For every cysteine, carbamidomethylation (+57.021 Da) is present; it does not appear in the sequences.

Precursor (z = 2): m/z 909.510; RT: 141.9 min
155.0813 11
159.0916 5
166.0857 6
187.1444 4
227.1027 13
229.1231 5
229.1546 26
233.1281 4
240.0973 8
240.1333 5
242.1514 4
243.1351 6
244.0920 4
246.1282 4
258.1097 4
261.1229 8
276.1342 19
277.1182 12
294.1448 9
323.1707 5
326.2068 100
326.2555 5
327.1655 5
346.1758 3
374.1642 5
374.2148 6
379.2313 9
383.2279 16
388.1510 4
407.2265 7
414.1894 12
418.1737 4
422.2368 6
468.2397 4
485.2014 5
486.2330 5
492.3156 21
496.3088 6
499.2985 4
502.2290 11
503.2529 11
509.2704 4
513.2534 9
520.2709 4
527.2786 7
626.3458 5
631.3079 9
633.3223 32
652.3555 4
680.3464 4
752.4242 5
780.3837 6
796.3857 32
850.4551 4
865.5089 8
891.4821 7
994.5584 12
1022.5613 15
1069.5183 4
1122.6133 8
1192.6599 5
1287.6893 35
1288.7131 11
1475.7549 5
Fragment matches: y2 = 229.1546; y3 = 326.2068; y4 = 383.2279; y5 = 496.3088; b5-H2O = 509.2704; b5 = 527.2786; b6 = 626.3458; b8-NH3 = 780.3837; y9-NH3 = 891.4821; y12 = 1192.6599
Sequence: GLQDLVNGLGNLQLGPPL [high]
PTMs: none | Calculated monoisotopic mass: 1817.0047 Da | Explained intensity: 28% | Bond coverage: 6 of 17 | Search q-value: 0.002 | Protein: single-stranded DNA cytosine deaminase (Apobec3b, G3I2J2) | Protein positions: 395-412 | Order not shown by the fragments: G1-L5, N7-Q13, P17-L18

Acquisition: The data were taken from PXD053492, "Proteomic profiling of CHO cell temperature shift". The material is from Cricetulus griseus. Sample details: strain: CHO-K1 (monoclonal antibody producing); material: cells; medium: SFM-II; treatment: 37 °C (no shift). Enzyme: trypsin. Recorded with HCD fragmentation (instrument: Orbitrap Eclipse).